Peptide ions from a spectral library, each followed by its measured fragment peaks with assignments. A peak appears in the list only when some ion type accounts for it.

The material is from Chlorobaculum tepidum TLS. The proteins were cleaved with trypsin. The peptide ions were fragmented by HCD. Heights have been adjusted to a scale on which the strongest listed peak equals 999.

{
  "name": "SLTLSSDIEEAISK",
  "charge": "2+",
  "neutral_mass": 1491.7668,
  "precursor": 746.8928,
  "mz": [201.123,234.144,284.160,302.171,330.129,347.228,397.243,418.266,547.309,676.351,789.435,904.460,991.491,1078.525,1191.608,1292.651],
  "intensity": [999,340,963,637,154,225,129,225,208,236,206,221,399,876,250,199],
  "ion": ["b2+","y2+","b3-H2O+","b3+","internal EEA","y3+","b4-H2O+","y4+","y5+","y6+","y7+","y8+","y9+","y10+","y11+","y12+"]
}
Assignment confidence: 0.99

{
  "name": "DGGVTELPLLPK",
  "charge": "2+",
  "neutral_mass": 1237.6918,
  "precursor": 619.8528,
  "mz": [183.149,201.124,203.102,211.144,212.066,214.119,226.155,230.077,231.097,244.166,301.151,324.229,329.146,344.182,357.250,430.194,437.311,441.235,453.272,541.227,567.388,654.311,672.320,680.472,809.516,910.563],
  "intensity": [105,85,31,203,65,33,115,999,107,633,237,211,144,58,83,44,47,76,90,56,399,70,52,246,189,849],
  "ion": ["internal LP-CO","internal VT","internal TE-CO","internal LP","b3-H2O+","internal GGV","y2-H2O+","b3+","internal TE","y2+","a4+","internal LPL","b4+","internal TEL","y3+","b5+","internal LPLL","internal TELP","internal ELPL","b6-H2O+","y5+","b7-H2O+","b7+","y6+","y7+","y8+"]
}
Assignment confidence: 0.99